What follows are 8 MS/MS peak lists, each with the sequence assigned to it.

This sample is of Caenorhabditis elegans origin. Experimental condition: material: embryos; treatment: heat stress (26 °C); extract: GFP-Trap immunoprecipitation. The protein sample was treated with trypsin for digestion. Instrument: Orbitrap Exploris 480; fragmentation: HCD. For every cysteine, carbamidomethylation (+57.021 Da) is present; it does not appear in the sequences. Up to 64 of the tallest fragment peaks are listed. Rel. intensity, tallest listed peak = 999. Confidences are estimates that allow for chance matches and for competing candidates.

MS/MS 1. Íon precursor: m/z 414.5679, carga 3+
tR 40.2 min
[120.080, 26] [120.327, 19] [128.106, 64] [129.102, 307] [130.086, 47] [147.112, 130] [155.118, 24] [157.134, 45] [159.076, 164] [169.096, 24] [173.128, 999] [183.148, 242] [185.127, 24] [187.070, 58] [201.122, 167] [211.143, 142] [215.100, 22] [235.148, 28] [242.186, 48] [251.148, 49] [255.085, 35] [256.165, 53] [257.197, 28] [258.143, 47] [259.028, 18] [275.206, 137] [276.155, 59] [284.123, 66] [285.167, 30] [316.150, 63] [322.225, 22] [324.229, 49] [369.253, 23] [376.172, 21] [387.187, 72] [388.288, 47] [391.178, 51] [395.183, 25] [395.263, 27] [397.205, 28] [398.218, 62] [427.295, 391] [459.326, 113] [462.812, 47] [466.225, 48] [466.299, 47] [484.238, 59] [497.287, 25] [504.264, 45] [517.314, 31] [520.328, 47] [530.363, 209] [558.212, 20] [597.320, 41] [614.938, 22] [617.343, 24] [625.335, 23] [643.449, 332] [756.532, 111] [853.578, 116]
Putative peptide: LHFVQLIDEK
Posterior probability: 0.90
Calculated monoisotopic mass: 1240.6816 Da
Backbone bonds with an ion: 8 of 9
Species: Caenorhabditis elegans
Fragment ions:
y1	147.11
y2	276.16
y3	391.18
y4	504.26
y5	617.34
b2	251.15
b3	398.22
b4	497.29
b5	625.34
y1-H2O	129.10
y1-NH3	130.09
y2-H2O	258.14
F immonium	120.08

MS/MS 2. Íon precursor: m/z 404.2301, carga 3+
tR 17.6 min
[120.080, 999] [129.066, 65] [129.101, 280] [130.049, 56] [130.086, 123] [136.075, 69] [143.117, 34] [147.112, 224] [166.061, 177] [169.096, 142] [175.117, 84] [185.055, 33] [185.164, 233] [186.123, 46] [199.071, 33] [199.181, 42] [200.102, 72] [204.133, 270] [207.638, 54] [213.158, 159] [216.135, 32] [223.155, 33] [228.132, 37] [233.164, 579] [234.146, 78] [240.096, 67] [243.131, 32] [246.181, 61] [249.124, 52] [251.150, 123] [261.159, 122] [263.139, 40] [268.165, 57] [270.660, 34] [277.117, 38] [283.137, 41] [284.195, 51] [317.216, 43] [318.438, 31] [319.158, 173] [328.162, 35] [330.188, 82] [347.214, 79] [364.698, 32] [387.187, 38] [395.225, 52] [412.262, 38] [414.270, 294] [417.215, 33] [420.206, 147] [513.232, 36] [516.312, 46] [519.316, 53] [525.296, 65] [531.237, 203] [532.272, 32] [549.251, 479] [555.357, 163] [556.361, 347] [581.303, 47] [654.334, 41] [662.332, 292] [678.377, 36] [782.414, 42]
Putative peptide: LVAQQQEPAVK
Posterior probability: 0.99
Calculated monoisotopic mass: 1209.6717 Da
Backbone bonds with an ion: 6 of 10
Species: Caenorhabditis elegans
Fragment ions:
y1	147.11
y2	246.18
y3	317.22
y4	414.27
y4²⁺	207.64
b2	213.16
b3	284.20
y1-H2O	129.10
y1-NH3	130.09
y5-H2O	525.30
y6-NH3	654.33
b4-NH3	395.23
a2	185.16

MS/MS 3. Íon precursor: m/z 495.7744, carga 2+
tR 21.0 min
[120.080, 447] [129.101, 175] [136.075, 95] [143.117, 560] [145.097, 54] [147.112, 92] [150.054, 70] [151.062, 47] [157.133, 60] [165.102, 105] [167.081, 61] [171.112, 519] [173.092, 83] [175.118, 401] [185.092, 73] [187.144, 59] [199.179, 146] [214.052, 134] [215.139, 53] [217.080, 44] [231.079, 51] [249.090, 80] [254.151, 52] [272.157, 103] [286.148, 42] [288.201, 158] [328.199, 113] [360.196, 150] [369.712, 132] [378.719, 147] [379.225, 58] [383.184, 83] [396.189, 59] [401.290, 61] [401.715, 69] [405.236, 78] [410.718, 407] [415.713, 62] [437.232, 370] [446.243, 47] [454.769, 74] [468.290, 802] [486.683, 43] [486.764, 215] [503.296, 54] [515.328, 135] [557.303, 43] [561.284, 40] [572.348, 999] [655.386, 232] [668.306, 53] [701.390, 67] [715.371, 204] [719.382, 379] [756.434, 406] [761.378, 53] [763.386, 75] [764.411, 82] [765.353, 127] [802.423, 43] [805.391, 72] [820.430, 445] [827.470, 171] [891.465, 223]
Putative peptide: VATM(ox)GNILR
Posterior probability: 0.99
Calculated monoisotopic mass: 989.5328 Da
Backbone bonds with an ion: 7 of 8
Species: Caenorhabditis elegans
Fragment ions:
y1	175.12
y2	288.20
y4	515.33
y5	572.35
y6	719.38
y6²⁺	360.20
y7	820.43
y7²⁺	410.72
y8	891.47
b2	171.11
b3	272.16
y6-CH4SO	655.39
y6-CH4SO²⁺	328.20
y7-CH4SO	756.43
y7-H2O	802.42
y7-CH4SO²⁺	378.72
y7-H2O²⁺	401.72
y8-CH4SO	827.47
y8-H2O²⁺	437.23
b3-H2O	254.15
a2	143.12
p-H2O²⁺	486.76
AT-CO internal	145.10
AT internal	173.09
TM(ox)-H2O internal	231.08
TM(ox) internal	249.09

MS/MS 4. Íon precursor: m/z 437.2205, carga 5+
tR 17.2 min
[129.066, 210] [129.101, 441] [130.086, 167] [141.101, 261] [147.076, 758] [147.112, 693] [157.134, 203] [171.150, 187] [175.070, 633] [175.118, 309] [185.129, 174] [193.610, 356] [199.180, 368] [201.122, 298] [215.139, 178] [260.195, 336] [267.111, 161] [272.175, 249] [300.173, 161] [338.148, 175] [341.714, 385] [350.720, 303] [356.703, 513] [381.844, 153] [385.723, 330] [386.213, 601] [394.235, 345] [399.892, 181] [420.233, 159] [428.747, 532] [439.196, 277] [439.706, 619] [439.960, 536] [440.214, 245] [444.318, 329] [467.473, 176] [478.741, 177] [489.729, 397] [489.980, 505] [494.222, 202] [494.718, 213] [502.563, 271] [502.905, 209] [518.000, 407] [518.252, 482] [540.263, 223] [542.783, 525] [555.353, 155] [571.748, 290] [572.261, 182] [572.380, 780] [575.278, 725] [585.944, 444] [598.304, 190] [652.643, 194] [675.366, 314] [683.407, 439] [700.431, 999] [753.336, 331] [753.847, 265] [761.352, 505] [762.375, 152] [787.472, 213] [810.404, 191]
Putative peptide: ILAEHITYVHQHGCHPNR
Posterior probability: 0.90
Calculated monoisotopic mass: 2181.0650 Da
Backbone bonds with an ion: 8 of 17
Species: Caenorhabditis elegans
Fragment ions:
y1	175.12
y3	386.21
y3²⁺	193.61
y7²⁺	439.20
y9²⁺	571.75
y12²⁺	753.34
y12³⁺	502.56
y13³⁺	540.26
y14³⁺	585.94
y16³⁺	652.64
y8-NH3²⁺	494.72
a2	199.18

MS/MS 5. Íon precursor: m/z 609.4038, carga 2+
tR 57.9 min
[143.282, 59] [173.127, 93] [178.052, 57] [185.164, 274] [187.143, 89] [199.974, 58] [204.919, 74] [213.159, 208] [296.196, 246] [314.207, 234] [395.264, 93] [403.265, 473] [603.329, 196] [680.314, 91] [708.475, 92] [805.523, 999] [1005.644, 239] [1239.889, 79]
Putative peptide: LVTVPPILLPR
Posterior probability: 0.90
Calculated monoisotopic mass: 1216.7907 Da
Backbone bonds with an ion: 4 of 10
Species: Caenorhabditis elegans
Fragment ions:
y6	708.48
y7	805.52
y7²⁺	403.27
y9	1005.64
b2	213.16
b3	314.21
b3-H2O	296.20
b4-H2O	395.26
a2	185.16

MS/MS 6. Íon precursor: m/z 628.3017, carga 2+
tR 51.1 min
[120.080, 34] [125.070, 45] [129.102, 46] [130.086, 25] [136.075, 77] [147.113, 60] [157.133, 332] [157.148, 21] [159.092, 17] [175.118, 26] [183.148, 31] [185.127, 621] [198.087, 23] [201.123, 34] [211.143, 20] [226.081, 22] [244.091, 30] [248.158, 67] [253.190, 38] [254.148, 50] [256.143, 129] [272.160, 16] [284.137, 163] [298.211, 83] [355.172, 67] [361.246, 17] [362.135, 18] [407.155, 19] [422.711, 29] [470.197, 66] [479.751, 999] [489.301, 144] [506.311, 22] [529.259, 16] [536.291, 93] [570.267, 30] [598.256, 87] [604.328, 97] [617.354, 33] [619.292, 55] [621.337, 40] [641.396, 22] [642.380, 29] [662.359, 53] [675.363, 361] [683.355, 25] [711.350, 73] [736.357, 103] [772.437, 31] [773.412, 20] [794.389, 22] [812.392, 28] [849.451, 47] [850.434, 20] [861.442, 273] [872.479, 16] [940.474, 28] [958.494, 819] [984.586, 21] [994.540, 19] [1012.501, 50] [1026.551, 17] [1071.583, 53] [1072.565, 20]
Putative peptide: QDYIDDLFAR
Posterior probability: 0.90
Calculated monoisotopic mass: 1254.5881 Da
Backbone bonds with an ion: 6 of 9
Species: Caenorhabditis elegans
Fragment ions:
y1	175.12
y4	506.31
y5	621.34
y6	736.36
y7	849.45
y8	1012.50
b2	244.09
b3	407.16
b2-H2O	226.08
p-H2O²⁺	619.29
F immonium	120.08
Y immonium	136.08

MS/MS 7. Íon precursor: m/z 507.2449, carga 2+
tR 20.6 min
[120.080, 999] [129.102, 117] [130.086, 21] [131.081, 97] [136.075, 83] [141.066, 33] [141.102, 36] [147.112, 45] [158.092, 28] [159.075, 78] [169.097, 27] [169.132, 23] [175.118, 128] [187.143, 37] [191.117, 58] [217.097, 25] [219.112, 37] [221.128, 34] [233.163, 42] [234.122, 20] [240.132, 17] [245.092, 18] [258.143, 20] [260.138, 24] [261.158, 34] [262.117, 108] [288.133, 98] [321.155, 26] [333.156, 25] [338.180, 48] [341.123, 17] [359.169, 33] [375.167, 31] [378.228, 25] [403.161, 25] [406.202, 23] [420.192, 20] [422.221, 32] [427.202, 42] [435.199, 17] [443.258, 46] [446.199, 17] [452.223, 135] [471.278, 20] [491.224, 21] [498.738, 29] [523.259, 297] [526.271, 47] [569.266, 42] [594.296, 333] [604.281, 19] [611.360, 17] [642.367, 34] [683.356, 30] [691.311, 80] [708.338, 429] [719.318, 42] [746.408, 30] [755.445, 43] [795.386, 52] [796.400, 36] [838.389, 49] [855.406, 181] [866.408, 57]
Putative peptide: GTFNAANYR
Posterior probability: 0.99
Calculated monoisotopic mass: 1012.4726 Da
Backbone bonds with an ion: 7 of 8
Species: Caenorhabditis elegans
Fragment ions:
y1	175.12
y2	338.18
y3	452.22
y4	523.26
y5	594.30
y6	708.34
y7	855.41
b2	159.08
b5	491.22
y1-NH3	158.09
y2-NH3	321.16
y3-NH3	435.20
y6-NH3	691.31
b2-H2O	141.07
b3-H2O	288.13
b4-NH3	403.16
a2	131.08
FN-CO internal	234.12
FN internal	262.12
FNA internal	333.16
F immonium	120.08
Y immonium	136.08

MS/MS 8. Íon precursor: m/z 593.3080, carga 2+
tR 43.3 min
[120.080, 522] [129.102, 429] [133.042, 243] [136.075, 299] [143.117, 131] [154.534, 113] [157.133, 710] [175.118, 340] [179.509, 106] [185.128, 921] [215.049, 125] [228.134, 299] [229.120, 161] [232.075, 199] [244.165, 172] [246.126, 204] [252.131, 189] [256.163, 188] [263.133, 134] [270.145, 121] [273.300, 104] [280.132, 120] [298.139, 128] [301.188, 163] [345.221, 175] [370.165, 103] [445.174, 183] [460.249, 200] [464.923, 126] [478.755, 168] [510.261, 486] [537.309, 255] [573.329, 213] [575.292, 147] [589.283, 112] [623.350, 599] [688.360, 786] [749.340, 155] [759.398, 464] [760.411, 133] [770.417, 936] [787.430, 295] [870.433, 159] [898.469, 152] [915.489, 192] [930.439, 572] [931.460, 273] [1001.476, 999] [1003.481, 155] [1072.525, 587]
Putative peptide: IAACFLTAYR
Posterior probability: 0.99
Calculated monoisotopic mass: 1184.6012 Da
Backbone bonds with an ion: 7 of 9
Species: Caenorhabditis elegans
Fragment ions:
y1	175.12
y4	510.26
y5	623.35
y6	770.42
y7	930.44
y8	1001.48
y9	1072.53
b2	185.13
b3	256.16
b7-H2O	759.40
a2	157.13
AC internal	232.08
F immonium	120.08
C(cam) immonium	133.04
Y immonium	136.08